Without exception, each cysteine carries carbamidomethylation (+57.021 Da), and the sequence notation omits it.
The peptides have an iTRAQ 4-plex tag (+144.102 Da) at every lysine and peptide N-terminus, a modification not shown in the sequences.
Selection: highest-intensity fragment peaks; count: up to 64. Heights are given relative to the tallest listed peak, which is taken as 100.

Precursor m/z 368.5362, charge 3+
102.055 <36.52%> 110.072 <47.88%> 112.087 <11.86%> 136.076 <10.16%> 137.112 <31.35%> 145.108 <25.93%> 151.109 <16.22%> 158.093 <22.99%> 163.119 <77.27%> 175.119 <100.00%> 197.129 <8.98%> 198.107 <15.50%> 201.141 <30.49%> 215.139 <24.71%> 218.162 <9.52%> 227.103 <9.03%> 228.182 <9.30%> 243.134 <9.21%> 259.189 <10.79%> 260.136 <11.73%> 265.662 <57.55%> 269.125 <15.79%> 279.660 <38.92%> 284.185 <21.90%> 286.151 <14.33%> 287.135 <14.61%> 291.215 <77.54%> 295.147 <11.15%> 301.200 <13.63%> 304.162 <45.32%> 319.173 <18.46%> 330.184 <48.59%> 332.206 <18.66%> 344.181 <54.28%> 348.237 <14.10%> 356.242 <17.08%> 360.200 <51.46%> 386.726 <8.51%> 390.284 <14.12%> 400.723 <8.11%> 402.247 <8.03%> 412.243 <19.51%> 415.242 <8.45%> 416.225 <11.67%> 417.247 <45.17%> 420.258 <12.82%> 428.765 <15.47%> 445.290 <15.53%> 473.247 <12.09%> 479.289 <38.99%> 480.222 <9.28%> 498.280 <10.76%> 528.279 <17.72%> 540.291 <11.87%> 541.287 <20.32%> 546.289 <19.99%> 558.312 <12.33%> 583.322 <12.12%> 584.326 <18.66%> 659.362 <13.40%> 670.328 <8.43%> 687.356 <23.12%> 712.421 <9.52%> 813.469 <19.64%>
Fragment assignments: 175.119 [y1 +R], 304.162 [y2 +E], 417.247 [y3 +L], 546.289 [y4 +E], 151.109 [b1^2 +R], 215.139 [b2^2 +Q], 558.312 [b3 +E], 279.660 [b3^2], 687.356 [b4 +E], 344.181 [b4^2], 400.723 [b5^2 +L], 158.093 [y1-NH3], 286.151 [y2-H2O], 287.135 [y2-NH3], 528.279 [y4-H2O], 412.243 [b2-NH3], 541.287 [b3-NH3], 670.328 [b4-NH3], 659.362 [a4], 102.055 [imm E], 112.087 [imm R-NH3], 145.108 [whole tag]
Proposed sequence: RQEELER
Probability correct: 0.99
Modified residues: only the fixed ones
Theoretical neutral mass: 1102.5853 Da
Source protein: Secretory carrier-associated membrane protein 1 (Scamp1, Q8K021)
Location: 90-96
Protein's organism: Mus musculus
Neutral mass: 1102.587 Da

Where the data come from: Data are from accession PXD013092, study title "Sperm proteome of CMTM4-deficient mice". Sample from Mus musculus. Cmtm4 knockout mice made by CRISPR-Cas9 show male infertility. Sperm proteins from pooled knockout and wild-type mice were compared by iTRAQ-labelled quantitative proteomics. Sample conditions: material: sperm; itraq mix: Cmtm4 knockout and wild type. Enzyme: trypsin. Instrument: Q Exactive.